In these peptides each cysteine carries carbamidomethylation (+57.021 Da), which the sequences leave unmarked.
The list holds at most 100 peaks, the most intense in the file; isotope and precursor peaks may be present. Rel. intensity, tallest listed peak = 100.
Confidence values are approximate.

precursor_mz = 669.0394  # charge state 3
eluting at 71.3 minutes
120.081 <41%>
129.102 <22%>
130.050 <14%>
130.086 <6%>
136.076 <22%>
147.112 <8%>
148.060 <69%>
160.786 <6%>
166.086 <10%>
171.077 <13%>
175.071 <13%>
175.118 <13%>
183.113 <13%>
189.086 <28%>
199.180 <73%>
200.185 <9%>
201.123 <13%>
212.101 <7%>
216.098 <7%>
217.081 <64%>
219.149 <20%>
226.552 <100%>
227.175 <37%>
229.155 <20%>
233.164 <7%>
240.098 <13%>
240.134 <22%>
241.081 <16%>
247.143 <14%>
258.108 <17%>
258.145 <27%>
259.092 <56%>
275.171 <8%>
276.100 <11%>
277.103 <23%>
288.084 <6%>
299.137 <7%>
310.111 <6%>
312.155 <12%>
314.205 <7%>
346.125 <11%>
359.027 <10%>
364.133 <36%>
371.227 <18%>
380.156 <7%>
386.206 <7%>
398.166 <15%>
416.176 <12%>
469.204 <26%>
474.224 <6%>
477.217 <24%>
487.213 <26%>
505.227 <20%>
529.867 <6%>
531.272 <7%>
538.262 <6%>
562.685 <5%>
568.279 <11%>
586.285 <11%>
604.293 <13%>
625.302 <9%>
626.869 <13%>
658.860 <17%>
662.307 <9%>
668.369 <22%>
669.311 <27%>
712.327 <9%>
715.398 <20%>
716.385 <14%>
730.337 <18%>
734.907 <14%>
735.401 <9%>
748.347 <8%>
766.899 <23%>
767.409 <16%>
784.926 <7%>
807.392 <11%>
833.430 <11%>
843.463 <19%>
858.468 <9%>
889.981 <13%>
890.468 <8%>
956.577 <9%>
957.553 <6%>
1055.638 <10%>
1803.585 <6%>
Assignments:
ion	m/z
y(1)	147.112
y(2)	275.171
y(6)	715.398
y(8)	956.577
y(9)	1055.638
y(12)²⁺	658.860
y(13)²⁺	716.385
y(14)²⁺	766.899
y(16)²⁺	889.981
b(2)	227.175
y(1)-H2O	129.102
y(1)-NH3	130.086
y(2)-NH3	258.145
y(3)-H2O	386.206
y(12)-CH4SO²⁺	626.869
y(14)-CH4SO²⁺	734.907
a(2)	199.180
immonium F	120.081
a(2) iso1	200.185
Proposed peptide: LIFVTDGGM[+15.9949]VIKPTLEQK
Confidence: 0.99
Close rivals: nothing close
Theoretical neutral mass: 2004.0966 Da
Precursor error: -0.1 ppm
Explained intensity: 25%
Bond coverage: 9 of 17
From protein: Phosphate butyryltransferase (CBS1_07980, A0ABX5QTS6)
Taxon: Fervidobacterium changbaicum

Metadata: Source species: Fervidobacterium changbaicum. Recorded for this sample: strain: CBS-1; genome: CP026721. Enzymatic digestion was performed using trypsin. Mass spectrometer: Orbitrap Exploris 480.